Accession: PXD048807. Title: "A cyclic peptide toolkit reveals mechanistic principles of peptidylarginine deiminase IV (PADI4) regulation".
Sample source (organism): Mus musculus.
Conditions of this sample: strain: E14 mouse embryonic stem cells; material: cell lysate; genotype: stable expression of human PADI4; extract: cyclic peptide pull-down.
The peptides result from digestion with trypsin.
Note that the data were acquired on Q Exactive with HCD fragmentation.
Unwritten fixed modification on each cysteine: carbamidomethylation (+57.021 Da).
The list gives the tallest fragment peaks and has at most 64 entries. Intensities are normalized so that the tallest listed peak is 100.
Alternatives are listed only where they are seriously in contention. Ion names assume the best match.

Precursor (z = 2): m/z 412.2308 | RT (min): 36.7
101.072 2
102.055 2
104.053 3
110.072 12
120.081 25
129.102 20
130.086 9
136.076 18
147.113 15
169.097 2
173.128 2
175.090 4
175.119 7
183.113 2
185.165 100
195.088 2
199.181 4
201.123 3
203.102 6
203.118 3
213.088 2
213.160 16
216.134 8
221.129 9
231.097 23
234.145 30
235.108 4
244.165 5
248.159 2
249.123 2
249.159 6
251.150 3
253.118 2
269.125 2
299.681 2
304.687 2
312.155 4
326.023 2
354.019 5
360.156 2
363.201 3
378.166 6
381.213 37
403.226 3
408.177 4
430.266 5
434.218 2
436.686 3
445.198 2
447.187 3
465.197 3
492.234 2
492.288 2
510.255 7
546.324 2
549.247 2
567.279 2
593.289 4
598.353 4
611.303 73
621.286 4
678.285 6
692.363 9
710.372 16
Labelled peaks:
147.113 → y1
234.145 → y2
381.213 → y3
510.255 → y4
611.303 → y5
710.372 → y6
213.160 → b2
129.102 → y1-H2O
130.086 → y1-NH3
216.134 → y2-H2O
363.201 → y3-H2O
593.289 → y5-H2O
692.363 → y6-H2O
185.165 → a2
403.226 → parent-H2O(2+)
173.128 → internal VT-CO
183.113 → internal VT-H2O
201.123 → internal VT
203.102 → internal TE-CO
213.088 → internal TE-H2O
231.097 → internal TE
235.108 → internal FS
360.156 → internal TEF-H2O
378.166 → internal TEF
465.197 → internal TEFS
102.055 → imm. E
120.081 → imm. F
Peptide: LVTEFSK
Confidence: near certain
Monoisotopic mass: 822.4487 Da
Precursor error: -2.0 ppm
Matched intensity: 74%
Bond coverage: 6 of 6
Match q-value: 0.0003
Protein: RNA-binding protein NOB1 (Nob1, Q8BW10)
Neutral mass: 822.447 Da
Residues whose order the peaks leave open: none